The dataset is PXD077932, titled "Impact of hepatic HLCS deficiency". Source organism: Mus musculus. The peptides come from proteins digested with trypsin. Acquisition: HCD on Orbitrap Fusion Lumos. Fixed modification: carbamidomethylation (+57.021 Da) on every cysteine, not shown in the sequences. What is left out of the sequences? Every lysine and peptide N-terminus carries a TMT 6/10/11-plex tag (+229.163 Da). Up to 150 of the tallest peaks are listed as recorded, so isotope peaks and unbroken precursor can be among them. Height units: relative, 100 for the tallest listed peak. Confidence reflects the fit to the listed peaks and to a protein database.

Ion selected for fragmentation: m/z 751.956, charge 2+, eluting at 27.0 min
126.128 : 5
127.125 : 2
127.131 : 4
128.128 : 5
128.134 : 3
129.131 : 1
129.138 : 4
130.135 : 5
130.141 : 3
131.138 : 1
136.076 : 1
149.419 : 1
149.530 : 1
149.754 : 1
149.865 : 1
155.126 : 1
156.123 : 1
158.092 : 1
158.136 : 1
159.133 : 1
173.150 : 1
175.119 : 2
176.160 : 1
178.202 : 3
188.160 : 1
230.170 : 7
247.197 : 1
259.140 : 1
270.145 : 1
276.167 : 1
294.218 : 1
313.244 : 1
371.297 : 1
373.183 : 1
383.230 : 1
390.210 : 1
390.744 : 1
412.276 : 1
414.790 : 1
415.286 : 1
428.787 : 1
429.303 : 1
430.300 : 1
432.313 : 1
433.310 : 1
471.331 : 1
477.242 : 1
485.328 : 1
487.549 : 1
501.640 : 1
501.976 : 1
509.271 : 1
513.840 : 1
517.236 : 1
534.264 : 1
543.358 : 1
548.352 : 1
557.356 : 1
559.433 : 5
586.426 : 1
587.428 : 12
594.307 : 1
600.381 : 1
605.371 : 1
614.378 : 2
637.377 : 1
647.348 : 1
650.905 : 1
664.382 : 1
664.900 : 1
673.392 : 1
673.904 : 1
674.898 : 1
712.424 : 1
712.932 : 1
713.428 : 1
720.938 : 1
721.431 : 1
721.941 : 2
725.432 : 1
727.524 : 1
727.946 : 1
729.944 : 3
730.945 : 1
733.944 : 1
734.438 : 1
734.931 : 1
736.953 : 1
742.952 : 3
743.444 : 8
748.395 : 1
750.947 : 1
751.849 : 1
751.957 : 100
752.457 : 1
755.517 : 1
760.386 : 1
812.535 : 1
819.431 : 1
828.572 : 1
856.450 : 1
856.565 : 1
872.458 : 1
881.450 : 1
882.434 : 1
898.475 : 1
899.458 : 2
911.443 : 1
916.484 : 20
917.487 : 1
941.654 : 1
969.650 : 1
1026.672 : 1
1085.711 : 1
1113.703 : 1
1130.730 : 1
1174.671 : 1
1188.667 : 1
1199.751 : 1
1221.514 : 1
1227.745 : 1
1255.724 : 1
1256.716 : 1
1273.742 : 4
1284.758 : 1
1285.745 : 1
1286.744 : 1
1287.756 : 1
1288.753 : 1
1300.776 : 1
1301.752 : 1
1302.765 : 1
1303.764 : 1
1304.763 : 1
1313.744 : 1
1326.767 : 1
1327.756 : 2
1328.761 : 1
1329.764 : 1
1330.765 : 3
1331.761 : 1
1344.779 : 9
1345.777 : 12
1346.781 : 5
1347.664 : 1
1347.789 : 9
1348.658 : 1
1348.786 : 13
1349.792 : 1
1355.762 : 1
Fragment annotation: [(175.119, "y1 +R"), (276.167, "y2 +T"), (390.210, "y3 +N"), (477.242, "y4 +S"), (534.264, "y5 +G"), (647.348, "y6 +L"), (748.395, "y7 +T"), (819.431, "y8 +A"), (916.484, "y9 +P"), (587.428, "b1 +K"), (755.517, "b3 +PA"), (856.565, "b4 +T"), (969.650, "b5 +L"), (485.328, "b5 2+"), (1026.672, "b6 +G"), (513.840, "b6 2+"), (1113.703, "b7 +S"), (557.356, "b7 2+"), (1227.745, "b8 +N"), (614.378, "b8 2+"), (664.900, "b9 2+ +T"), (158.092, "y1-NH3"), (259.140, "y2-NH3"), (373.183, "y3-NH3"), (517.236, "y5-NH3"), (898.475, "y9-H2O"), (899.458, "y9-NH3"), (548.352, "b7-H2O 2+"), (605.371, "b8-H2O 2+"), (559.433, "a1"), (727.524, "a3"), (828.572, "a4"), (941.654, "a5"), (1085.711, "a7"), (1199.751, "a8"), (742.952, "prec-H2O 2+"), (743.444, "prec-NH3 2+"), (751.957, "prec 2+"), (270.145, "internal PAT"), (383.230, "internal PATL"), (230.170, "cleaved tag"), (126.128, "reporter"), (127.125, "reporter"), (127.131, "reporter"), (128.128, "reporter"), (128.134, "reporter"), (129.131, "reporter"), (129.138, "reporter"), (130.135, "reporter"), (130.141, "reporter"), (131.138, "reporter"), (752.457, "prec 2+ 13C"), (917.487, "y9 13C")]
Call: KPATLGSNTR
Probability: 0.99
PTMs: only the fixed ones | Backbone bonds with an ion: 9 of 9 | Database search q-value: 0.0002 | From protein: UDP-glucuronosyltransferase 2A3 (Ugt2a3, Q8BWQ1) | Residues: 343-352 | Protein's organism: Mus musculus | Precursor neutral mass: 1501.897 Da | Order not shown by the fragments: none